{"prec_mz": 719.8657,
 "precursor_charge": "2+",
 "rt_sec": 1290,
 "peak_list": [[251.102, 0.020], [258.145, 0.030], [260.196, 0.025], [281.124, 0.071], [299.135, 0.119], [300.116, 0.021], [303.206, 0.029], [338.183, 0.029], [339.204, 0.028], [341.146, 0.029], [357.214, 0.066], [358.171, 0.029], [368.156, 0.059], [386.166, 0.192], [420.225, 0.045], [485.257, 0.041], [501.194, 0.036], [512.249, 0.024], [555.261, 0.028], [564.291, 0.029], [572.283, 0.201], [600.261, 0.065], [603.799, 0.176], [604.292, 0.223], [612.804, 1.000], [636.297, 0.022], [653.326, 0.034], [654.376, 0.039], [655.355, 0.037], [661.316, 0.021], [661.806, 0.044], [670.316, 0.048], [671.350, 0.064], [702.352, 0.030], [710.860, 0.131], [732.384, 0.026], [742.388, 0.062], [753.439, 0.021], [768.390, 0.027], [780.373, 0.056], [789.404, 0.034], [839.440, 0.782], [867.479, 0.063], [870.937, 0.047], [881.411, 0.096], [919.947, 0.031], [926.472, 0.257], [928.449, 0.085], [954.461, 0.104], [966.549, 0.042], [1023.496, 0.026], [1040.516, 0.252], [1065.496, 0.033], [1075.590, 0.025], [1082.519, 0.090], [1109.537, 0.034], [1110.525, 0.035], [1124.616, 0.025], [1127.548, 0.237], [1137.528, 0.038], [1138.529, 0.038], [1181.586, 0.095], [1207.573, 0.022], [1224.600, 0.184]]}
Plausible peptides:
- EKVQGEMETFLK 90%
Modifications: none; Calculated monoisotopic mass: 1437.7174 Da; Error: -0.4 ppm; Intensity explained: 11%; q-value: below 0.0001; Taxon: Myxococcus xanthus; Precursor neutral mass: 1437.717 Da; Order not shown by the fragments: E1-K2, G5-E6, M7-F10, L11-K12
Fragment assignments: 258.145 b2, 260.196 y2, 339.204 b3-18, 357.214 b3, 653.326 b6-18, 710.860 p-18^2, 768.390 y6, 954.461 y8, 1065.496 y9-17, 1082.519 y9, 1181.586 y10
Probably co-isolated: ALESAVNVASHALR/2 at m/z 719.39, with 753.439 y7, 867.479 y8, 966.549 y9, 1124.616 y11

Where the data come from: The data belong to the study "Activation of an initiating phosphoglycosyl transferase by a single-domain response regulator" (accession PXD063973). The biological material was derived from Myxococcus xanthus DK 1622. Recorded for this sample: strain: DK1622 background; material: cells. Digestion protease: trypsin. Instrument: Orbitrap Exploris 480; fragmentation: HCD.